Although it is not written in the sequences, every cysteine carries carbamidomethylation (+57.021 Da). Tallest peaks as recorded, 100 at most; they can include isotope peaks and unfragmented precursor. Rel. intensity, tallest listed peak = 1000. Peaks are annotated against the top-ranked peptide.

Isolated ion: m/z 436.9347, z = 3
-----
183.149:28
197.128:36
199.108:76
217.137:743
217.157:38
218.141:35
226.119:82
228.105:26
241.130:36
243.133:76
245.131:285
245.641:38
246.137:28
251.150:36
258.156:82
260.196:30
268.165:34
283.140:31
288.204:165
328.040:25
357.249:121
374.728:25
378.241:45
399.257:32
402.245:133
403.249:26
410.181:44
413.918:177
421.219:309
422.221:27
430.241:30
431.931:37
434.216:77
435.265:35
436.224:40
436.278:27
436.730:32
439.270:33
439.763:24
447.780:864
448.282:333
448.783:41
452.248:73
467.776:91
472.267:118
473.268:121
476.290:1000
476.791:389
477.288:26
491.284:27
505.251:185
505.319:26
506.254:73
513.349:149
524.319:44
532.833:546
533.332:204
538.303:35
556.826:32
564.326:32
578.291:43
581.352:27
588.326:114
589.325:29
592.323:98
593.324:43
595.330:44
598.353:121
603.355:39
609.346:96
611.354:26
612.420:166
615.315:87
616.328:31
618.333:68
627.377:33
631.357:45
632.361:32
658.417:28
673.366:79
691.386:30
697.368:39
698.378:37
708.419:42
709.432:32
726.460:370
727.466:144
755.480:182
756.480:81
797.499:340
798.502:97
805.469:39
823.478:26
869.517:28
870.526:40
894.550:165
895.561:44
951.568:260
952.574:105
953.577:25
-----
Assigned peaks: 260.196 y2, 357.249 y3, 513.349 y4, 612.420 y5, 726.460 y6, 797.499 y7, 399.257 y7^2+, 894.550 y8, 447.780 y8^2+, 951.568 y9, 476.290 y9^2+, 532.833 y10^2+, 598.353 y11^2+, 245.131 b2, 697.368 b7, 709.432 y6-17, 439.270 y8-17^2+, 524.319 y10-17^2+, 217.137 a2, 226.119 int GPA, 268.165 int LGP, 283.140 int PAN, 218.141 a2 isotope, 246.137 b2 isotope, 448.282 y8^2+ isotope, 448.783 y8^2+ 2nd isotope, 476.791 y9^2+ isotope, 533.332 y10^2+ isotope, 727.466 y6 isotope, 798.502 y7 isotope, 895.561 y8 isotope, 952.574 y9 isotope, 953.577 y9 2nd isotope
Matches: {"LMLGPANVRPLK": "high"}
Mods: none; Formula: C59H105N17O14S; Precursor error: +5.7 ppm; From protein: Centromere protein I (CENPI, Q92674); Taxon: Homo sapiens; Order taken from the database: L11-K12

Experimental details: The sample was prepared from Homo sapiens. Experimental condition: run type: fraction series; material: cell lysate tryptic digest; method: 2D SCX-RP UHPLC-MS/MS, long gradients; fraction: SCX 500 mM salt step. The proteins had been digested by trypsin. Acquired with HCD fragmentation.